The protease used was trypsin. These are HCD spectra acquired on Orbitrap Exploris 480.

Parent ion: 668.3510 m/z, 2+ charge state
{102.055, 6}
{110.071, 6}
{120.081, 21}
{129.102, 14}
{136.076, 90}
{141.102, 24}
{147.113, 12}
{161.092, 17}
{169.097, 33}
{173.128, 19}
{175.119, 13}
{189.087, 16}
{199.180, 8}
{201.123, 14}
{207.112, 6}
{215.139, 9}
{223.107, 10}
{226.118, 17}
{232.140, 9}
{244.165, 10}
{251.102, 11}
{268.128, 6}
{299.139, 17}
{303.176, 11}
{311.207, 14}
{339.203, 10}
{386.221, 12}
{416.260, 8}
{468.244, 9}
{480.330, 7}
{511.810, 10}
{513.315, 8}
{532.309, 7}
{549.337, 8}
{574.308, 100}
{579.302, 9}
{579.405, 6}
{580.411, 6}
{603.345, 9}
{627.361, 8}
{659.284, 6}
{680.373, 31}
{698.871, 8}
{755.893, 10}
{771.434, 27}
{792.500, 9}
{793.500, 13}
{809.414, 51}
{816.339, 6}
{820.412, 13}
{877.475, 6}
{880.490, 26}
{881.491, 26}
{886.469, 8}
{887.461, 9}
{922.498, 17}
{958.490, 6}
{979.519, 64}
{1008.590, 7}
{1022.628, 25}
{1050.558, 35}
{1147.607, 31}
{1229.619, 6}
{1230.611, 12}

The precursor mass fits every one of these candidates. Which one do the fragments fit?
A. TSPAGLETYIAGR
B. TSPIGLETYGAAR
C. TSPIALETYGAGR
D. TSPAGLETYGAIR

A, that is, TSPAGLETYIAGR. Ion types: b and y; matched: 12 for A, 5 for B, 7 for C and 10 for D.

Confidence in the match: very high, 99%
Peak labels: {"175.12": "y1 +R", "232.14": "y2 +G", "303.18": "y3 +A", "416.26": "y4 +I", "680.37": "y6 +TY", "809.41": "y7 +E", "922.50": "y8 +L", "979.52": "y9 +G", "1050.56": "y10 +A", "1147.61": "y11 +P", "574.31": "y11(2+)", "189.09": "b2 +TS", "268.13": "b3-18", "161.09": "a2", "141.10": "int PA-28", "169.10": "int PA", "226.12": "int PAG", "339.20": "int PAGL", "468.24": "int PAGLE", "102.06": "imm(E)", "136.08": "imm(Y)"}
Probable co-eluting peptide: RIPIVADDYADPAAGTGAVK, charge 3, m/z 667.35; its peaks: y1 147.11, b4 480.33, y6 532.31, y7 603.35, y9 771.43, b8 880.49, b11 1229.62